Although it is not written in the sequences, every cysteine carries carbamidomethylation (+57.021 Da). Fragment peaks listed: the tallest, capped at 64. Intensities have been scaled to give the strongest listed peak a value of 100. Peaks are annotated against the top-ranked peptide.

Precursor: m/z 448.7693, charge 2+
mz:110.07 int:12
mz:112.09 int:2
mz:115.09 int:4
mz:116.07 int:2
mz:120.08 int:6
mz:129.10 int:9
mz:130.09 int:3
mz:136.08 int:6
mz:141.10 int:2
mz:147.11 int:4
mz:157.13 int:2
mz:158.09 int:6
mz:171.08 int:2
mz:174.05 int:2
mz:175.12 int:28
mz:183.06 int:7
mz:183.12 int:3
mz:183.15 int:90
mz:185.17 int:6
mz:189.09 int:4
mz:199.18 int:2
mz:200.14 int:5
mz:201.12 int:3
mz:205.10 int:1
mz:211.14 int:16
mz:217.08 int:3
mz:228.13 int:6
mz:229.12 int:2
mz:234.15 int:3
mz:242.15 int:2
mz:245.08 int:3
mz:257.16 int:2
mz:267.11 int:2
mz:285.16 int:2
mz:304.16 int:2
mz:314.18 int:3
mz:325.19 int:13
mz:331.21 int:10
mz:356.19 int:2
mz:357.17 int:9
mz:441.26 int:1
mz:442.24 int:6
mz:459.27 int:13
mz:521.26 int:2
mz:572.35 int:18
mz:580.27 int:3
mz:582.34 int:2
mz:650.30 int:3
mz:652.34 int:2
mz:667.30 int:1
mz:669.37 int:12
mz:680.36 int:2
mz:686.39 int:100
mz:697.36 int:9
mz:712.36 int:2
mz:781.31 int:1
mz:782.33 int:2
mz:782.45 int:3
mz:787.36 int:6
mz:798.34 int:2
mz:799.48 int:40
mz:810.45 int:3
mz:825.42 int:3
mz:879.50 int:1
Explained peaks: y1 = 175.12, y3 = 331.21, y4 = 459.27, y5 = 572.35, y6 = 686.39, y7 = 799.48, b2 = 211.14, b3 = 325.19, y1-NH3 = 158.09, y2-NH3 = 257.16, y3-NH3 = 314.18, y4-H2O = 441.26, y4-NH3 = 442.24, y6-NH3 = 669.37, y7-NH3 = 782.45, a2 = 183.15, IN-CO internal = 200.14, IN internal = 228.13, LQ internal = 242.15, QGV internal = 285.16, NLQ internal = 356.19, imm. R-NH3 = 112.09
Candidate: PINLQGVR (0.50) / PLNLQGVR (0.50)
Precursor neutral mass: 895.524 Da

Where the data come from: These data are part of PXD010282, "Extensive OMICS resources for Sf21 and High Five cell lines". Species listed for the study: Spodoptera frugiperda and Trichoplusia ni. Sample details: strain: Sf21; material: cells; extract: tryptic peptides, high pH reversed-phase prefractionated; method: MaxQuant Andromeda peak list, HCD FTMS. The digestion used trypsin. Note that fragments of known charge are reported as if singly charged.